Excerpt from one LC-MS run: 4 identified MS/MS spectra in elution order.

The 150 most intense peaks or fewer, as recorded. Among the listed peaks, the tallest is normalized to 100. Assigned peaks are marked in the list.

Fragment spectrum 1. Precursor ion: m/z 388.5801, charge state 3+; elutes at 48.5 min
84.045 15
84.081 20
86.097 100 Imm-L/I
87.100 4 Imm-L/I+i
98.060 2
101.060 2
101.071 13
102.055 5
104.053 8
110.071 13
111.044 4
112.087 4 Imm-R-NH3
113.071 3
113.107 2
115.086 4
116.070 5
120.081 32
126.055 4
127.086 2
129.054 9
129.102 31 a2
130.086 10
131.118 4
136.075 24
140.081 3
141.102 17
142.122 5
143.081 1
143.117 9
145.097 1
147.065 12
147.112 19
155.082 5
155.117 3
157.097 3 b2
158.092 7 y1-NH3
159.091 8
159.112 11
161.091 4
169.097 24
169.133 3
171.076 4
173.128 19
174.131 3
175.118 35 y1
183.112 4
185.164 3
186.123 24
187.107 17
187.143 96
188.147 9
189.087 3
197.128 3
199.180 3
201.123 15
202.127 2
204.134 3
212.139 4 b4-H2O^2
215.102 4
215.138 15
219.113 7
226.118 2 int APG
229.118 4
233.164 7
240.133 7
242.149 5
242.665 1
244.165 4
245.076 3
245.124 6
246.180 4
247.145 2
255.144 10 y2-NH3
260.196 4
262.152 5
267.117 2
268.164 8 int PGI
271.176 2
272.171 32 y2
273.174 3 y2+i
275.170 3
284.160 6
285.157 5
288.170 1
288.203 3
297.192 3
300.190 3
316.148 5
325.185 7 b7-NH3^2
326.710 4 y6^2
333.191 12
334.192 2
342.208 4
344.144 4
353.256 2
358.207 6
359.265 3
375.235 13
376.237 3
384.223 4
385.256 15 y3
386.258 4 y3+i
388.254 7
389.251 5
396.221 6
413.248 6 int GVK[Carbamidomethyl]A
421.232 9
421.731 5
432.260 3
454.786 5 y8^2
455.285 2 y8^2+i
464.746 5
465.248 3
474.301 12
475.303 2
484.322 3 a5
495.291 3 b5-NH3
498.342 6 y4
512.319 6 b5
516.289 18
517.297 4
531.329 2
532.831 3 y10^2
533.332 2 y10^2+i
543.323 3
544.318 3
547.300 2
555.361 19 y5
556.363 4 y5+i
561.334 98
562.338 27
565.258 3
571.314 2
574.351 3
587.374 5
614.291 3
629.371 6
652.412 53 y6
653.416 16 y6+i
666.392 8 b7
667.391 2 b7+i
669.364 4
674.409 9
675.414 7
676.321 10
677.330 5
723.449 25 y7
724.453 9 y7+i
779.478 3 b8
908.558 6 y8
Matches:
1. VGVK[Carbamidomethyl]APGIIPR: strong, 90%
Modified residues: carbamidomethylation on K4; Residues the ladder does not order: none

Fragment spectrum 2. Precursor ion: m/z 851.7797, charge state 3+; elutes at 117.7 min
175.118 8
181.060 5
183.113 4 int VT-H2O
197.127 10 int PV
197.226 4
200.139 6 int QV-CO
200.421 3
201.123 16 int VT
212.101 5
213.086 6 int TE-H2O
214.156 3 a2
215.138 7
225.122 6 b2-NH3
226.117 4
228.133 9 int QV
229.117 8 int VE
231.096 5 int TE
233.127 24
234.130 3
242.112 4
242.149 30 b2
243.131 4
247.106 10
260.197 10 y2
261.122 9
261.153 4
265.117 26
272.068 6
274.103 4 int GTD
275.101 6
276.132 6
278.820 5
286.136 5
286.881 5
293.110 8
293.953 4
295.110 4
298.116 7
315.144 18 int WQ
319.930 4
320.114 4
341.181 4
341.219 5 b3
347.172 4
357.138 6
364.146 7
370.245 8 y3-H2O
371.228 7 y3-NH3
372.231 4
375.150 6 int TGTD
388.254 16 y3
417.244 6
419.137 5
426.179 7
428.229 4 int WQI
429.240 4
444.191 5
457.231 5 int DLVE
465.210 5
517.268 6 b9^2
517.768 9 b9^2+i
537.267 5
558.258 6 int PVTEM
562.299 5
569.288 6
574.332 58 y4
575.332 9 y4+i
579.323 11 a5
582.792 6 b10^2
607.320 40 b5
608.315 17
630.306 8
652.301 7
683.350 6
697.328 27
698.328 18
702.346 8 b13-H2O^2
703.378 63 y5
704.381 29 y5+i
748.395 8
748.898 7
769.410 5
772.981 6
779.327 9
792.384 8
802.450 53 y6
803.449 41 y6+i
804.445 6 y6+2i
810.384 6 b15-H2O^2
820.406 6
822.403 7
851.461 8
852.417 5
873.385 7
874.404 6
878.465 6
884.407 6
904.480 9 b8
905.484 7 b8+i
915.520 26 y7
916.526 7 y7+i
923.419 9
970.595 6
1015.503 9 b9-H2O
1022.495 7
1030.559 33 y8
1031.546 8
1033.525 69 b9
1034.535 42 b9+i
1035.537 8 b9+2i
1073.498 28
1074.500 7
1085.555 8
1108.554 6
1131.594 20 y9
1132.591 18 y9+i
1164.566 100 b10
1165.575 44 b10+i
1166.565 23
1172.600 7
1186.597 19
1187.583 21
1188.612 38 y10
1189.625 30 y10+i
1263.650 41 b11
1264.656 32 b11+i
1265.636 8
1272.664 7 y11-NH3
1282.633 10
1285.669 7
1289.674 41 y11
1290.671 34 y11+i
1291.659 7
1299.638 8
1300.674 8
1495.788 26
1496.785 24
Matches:
1. LQVEHPVTEMVTGTDLVEWQIK isolated at M+1: very strong, 99%
Modified residues: none; Residues the ladder does not order: L1-Q2, E4-H5, P6-T8, I21-K22

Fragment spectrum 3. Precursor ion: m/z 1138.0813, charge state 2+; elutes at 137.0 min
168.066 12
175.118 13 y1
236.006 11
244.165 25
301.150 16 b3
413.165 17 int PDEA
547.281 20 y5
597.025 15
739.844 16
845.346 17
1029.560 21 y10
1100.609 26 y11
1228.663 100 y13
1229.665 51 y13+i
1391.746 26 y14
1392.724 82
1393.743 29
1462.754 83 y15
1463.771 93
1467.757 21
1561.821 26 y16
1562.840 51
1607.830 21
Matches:
1. SVNPDEAVAYGAAVQAAILSGDR isolated at M+1: strong, 90%
Modified residues: none; Residues the ladder does not order: S1-N3, P4-A7, G11-A12, V14-I18, L19-D22

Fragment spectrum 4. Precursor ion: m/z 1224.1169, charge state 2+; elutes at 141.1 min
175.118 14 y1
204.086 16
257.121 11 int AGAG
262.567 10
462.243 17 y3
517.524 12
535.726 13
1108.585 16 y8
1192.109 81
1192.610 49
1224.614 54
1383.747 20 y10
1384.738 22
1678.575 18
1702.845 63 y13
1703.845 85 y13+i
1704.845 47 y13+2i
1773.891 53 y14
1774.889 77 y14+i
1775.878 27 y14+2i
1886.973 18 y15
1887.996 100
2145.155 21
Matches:
1. GM[Oxidation]AGAGVLAGFDKFQELYITWR isolated at M+1: strong, 90%
Modified residues: oxidation on M2; Protein match: ADP/ATP translocase (MEDL_43957, A0A8S3TBB4); Residues the ladder does not order: G1-V7, G10-D12, K13-F14, Q15-I19, T20-W21

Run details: The sample under study is from Mytilus edulis. Recorded for this sample: material: digestive gland mitochondria; extract: phosphoprotein enrichment; treatment: hypoxia-reoxygenation (10 min anoxia, 15 min reoxygenation). Proteins were proteolysed with trypsin. For these measurements the instrument was Q Exactive.